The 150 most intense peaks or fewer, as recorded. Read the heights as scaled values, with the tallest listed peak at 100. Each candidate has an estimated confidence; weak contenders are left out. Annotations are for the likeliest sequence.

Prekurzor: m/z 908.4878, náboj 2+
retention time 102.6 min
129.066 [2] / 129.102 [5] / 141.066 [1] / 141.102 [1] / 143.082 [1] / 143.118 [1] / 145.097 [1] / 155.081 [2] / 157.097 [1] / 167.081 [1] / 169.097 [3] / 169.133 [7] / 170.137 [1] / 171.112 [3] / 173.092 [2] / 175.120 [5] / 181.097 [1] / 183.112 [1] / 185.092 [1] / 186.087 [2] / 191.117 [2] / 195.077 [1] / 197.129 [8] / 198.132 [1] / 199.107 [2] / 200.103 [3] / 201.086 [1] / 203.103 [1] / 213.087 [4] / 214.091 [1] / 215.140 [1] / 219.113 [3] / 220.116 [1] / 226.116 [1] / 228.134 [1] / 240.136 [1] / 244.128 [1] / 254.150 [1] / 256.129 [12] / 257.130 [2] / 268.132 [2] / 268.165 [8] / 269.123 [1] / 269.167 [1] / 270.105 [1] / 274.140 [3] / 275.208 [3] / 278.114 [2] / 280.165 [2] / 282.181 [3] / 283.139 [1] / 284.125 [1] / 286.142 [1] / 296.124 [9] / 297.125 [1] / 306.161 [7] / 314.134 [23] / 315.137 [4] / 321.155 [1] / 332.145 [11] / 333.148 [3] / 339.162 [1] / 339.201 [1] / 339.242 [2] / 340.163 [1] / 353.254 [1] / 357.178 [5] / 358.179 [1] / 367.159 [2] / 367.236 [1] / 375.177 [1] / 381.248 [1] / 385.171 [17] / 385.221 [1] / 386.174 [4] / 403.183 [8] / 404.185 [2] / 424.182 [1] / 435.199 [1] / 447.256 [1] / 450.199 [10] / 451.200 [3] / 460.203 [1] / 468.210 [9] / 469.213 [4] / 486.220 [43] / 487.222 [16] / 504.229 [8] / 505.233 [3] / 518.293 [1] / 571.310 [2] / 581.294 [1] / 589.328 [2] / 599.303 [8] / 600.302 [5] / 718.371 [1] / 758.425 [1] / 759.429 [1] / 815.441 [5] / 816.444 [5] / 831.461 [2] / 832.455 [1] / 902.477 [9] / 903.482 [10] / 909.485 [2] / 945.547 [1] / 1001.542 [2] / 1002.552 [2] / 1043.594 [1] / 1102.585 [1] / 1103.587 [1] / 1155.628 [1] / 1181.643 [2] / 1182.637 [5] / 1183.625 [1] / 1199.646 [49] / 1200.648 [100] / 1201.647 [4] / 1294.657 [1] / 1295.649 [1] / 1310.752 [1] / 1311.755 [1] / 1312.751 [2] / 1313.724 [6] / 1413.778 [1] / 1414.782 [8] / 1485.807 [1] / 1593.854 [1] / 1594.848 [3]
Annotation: y1 +R 175.12; y2 +M 306.16; y3 +E 435.20; y6 +PIL 758.43; y7 +G 815.44; y8 +S 902.48; y9 +V 1001.54; y10 +T 1102.59; y11 +P 1199.65; y12 +L 1312.75; y13 +T 1413.78; b3 +[Acetyl]-STT 332.15; b4 +A 403.18; b5 +T 504.23; y11-H2O 1181.64; y11-NH3 1182.64; b2-H2O 213.09; b3-H2O 314.13; b4-H2O 385.17; b5-H2O 486.22; b6-H2O 599.30; a2 203.10; int TA-CO 145.10; int GP 155.08; int PT-CO 171.11; int TA 173.09; int PT-H2O 181.10; int TL-H2O 197.13; int PT 199.11; int TL 215.14; int VSG 244.13; int TTA-H2O 256.13; int GPI 268.17; int TTA 274.14; int GPIL 381.25; int TL-H2O isotope 198.13; b2-H2O isotope 214.09; int TTA-H2O isotope 257.13; int GPI isotope 269.17; b3-H2O isotope 315.14; b3 isotope 333.15; b4-H2O isotope 386.17; b4 isotope 404.19; b5-H2O isotope 487.22; b5 isotope 505.23; b6-H2O isotope 600.30; y6 isotope 759.43; y7 isotope 816.44; y8 isotope 903.48; y9 isotope 1002.55; y10 isotope 1103.59
Possible sequences:
* [Acetyl]-STTATLPTVSGPILEMR (confidence 90%)
Molecular formula: C78H134N20O27S
Calculated mass: 1814.9448 Da
Error: +8.9 ppm
Matched intensity: 56%
Backbone bonds with an ion: 12 of 16
Observed mass: 1814.961 Da
Residues the ladder does not order: S1-T3, P12-L14

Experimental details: The sample was taken from Microbacterium sp. Experimental condition: strain: HG3. The protease used was trypsin. Source instrument: Q Exactive HF.